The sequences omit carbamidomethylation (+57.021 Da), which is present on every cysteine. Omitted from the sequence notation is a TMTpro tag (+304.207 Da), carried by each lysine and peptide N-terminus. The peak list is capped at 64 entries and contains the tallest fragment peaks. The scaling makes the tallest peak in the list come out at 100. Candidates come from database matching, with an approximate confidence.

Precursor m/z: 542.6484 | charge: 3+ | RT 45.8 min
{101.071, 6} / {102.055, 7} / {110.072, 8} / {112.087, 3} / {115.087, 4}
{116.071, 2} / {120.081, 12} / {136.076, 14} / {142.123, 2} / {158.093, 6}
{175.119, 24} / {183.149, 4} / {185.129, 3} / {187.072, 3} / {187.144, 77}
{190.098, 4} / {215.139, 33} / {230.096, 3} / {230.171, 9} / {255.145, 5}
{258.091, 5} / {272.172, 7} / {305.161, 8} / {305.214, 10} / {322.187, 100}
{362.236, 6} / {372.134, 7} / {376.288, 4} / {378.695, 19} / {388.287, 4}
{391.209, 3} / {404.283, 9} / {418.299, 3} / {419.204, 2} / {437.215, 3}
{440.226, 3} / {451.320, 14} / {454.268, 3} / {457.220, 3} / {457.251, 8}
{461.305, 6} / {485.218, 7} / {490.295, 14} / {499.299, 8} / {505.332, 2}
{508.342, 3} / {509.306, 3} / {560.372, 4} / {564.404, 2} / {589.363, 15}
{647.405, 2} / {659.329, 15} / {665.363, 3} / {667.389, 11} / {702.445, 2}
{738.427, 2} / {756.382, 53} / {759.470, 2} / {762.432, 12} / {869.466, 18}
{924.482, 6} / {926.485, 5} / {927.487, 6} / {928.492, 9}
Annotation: 175.119: y1 +R | 457.251: y4 +PAN | 667.389: y6 +PL | 738.427: y7 +A | 924.482: y9 +GE | 362.236: b1 +G | 490.295: b2 +Q | 589.363: b3 +V | 702.445: b4 +I | 759.470: b5 +G | 158.093: y1-NH3 | 440.226: y4-NH3 | 101.071: immonium Q | 102.055: immonium E | 112.087: immonium R-NH3 | 305.214: whole tag
Best hit: GQVIGEAPLPANR (prob. 0.99)
Molecular formula: C65[13C]7H121N19[15N]2O21 | Calculated monoisotopic mass: 1624.9221 Da | Mass error: +0.8 ppm | Intensity explained: 19% | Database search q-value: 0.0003 | Precursor neutral mass: 1624.923 Da

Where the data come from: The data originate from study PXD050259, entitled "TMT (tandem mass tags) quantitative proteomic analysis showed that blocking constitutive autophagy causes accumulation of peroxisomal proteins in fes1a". Taxonomy: Arabidopsis thaliana. Conditions of this sample: material: seedlings; medium: MS solid medium. The proteins underwent trypsin digestion. Instrument used: Q Exactive HF. Fragmentation used: HCD.